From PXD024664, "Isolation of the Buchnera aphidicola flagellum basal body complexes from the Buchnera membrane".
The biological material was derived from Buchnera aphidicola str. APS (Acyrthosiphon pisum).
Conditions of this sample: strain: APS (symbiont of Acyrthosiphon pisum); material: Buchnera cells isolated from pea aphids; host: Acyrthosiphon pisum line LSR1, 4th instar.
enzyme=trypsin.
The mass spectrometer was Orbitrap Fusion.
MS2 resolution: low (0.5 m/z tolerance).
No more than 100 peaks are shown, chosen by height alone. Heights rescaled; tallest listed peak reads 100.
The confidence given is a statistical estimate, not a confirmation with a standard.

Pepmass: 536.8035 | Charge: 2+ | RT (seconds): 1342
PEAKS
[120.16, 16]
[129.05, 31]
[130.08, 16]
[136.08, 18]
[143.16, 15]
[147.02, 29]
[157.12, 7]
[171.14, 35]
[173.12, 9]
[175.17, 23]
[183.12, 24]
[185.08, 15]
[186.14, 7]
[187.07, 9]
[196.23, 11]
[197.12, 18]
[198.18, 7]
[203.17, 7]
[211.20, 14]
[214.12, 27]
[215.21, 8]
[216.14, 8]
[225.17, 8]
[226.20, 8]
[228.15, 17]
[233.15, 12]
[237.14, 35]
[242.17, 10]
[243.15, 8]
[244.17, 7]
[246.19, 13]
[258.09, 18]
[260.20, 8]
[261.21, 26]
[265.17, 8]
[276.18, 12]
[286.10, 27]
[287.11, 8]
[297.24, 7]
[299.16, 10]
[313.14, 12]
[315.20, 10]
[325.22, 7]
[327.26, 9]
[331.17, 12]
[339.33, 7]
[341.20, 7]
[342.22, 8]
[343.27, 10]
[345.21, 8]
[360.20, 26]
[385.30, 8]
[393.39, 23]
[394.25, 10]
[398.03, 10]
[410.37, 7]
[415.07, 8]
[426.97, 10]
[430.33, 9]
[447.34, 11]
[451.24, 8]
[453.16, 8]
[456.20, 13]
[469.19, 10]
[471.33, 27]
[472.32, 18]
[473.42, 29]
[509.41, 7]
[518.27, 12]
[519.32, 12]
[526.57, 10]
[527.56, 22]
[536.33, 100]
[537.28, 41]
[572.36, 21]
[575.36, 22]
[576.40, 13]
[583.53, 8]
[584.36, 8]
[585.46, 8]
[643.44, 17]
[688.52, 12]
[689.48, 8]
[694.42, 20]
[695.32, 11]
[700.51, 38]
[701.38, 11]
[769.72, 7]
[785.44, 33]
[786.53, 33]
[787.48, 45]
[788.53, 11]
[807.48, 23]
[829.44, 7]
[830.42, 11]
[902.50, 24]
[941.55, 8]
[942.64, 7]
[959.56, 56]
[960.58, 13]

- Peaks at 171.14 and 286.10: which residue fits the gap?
  Peak-to-peak difference 114.96; matches aspartate (D), residue mass 115.03.

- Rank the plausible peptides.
  LGDSGAVINVK
ID confidence: firm

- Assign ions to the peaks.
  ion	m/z
y10	959.56
y8	787.48
y7	700.51
b2	171.14
y1	147.02
y4	473.42
b3	286.10
y3	360.20
y9	902.50
parent-H2O^2	527.56
y5	572.36
a3	258.09
y2-H2O	228.15
y6	643.44
a2	143.16
y10 isotope	960.58
y2	246.19
y8 isotope	788.53
y7 isotope	701.38
a4	345.21
y10-H2O	941.55
y3-H2O	342.22

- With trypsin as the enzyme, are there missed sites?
  There are none.